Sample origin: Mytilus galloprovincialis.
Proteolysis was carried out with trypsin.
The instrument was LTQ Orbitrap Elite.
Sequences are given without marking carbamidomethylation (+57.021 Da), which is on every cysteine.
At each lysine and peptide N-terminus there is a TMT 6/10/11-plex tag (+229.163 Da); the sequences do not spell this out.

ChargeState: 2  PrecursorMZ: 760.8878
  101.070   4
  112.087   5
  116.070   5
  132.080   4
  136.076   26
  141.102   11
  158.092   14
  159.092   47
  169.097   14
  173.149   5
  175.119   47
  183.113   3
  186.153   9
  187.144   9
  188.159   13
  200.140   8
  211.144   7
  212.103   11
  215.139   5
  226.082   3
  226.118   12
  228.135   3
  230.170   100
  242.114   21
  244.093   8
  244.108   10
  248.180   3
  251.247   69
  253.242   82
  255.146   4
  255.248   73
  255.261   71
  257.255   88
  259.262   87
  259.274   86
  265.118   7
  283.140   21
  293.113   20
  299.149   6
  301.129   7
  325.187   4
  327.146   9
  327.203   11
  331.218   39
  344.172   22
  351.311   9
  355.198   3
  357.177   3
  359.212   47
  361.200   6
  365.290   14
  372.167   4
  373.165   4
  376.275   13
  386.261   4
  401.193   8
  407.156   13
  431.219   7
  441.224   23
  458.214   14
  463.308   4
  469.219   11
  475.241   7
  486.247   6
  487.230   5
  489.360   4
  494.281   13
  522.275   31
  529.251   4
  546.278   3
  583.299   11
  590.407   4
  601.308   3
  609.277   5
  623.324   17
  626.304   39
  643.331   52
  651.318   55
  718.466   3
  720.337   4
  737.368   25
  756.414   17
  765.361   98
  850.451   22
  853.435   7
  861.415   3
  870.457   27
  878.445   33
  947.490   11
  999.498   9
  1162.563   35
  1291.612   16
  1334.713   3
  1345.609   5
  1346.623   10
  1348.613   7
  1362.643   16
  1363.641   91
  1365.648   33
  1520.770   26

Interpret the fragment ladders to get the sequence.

A neutral mass of 1519.761 Da follows from the precursor at m/z 760.8878 with charge 2+.

y ladder as read from the C-terminus, with water plus a proton (19.018) as the base:
y1 175.119: +156.101 = R
y2 361.200: +186.081 = W
y? 475.241: +114.041 = a gap consistent with N, or G + G
y? 546.278: +71.037 = A
y? 643.331: +97.053 = P
y? 756.414: +113.083 = L/I
y? 870.457: +114.043 = N
y? 999.498: +129.041 = E
y? 1162.563: +163.065 = Y
The whole peptide (MH+) lies 358.21 above the last y ion, matching E with the terminal +229.16

The b ladder begins at 1.007 (a proton) and is read from the N-terminus:
b1 359.212: +358.205 = E with the terminal +229.16
b2 522.275: +163.063 = Y
b3 651.318: +129.043 = E
b4 765.361: +114.043 = N
b5 878.445: +113.084 = L/I

Partial sequence: EYENLPA[gap 114.041]WR. Leu and Ile weigh the same, so both are written L.

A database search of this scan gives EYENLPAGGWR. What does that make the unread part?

- GG: calculated 114.043, observed 114.041
Calculated mass 1519.762 Da; observed 1519.761 Da.

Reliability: 0.99
Identified fragments: [(175.119, "y1 +R"), (361.200, "y2 +W"), (475.241, "y4 +GG"), (546.278, "y5 +A"), (643.331, "y6 +P"), (756.414, "y7 +L"), (870.457, "y8 +N"), (999.498, "y9 +E"), (1162.563, "y10 +Y"), (359.212, "b1 +E"), (522.275, "b2 +Y"), (651.318, "b3 +E"), (765.361, "b4 +N"), (878.445, "b5 +L"), (158.092, "y1-NH3"), (344.172, "y2-NH3"), (401.193, "y3-NH3"), (458.214, "y4-NH3"), (529.251, "y5-NH3"), (626.304, "y6-NH3"), (853.435, "y8-NH3"), (861.415, "b5-NH3"), (331.218, "a1"), (494.281, "a2"), (623.324, "a3"), (737.368, "a4"), (850.451, "a5"), (1520.770, "precursor"), (226.118, "int(PAG)"), (283.140, "int(PAGG)"), (301.129, "int(GGW)"), (325.187, "int(NLP)"), (357.177, "int(ENL)"), (372.167, "int(AGGW)"), (407.156, "int(YEN)"), (469.219, "int(PAGGW)"), (112.087, "immonium R-NH3"), (136.076, "immonium Y"), (159.092, "immonium W"), (230.170, "whole tag")]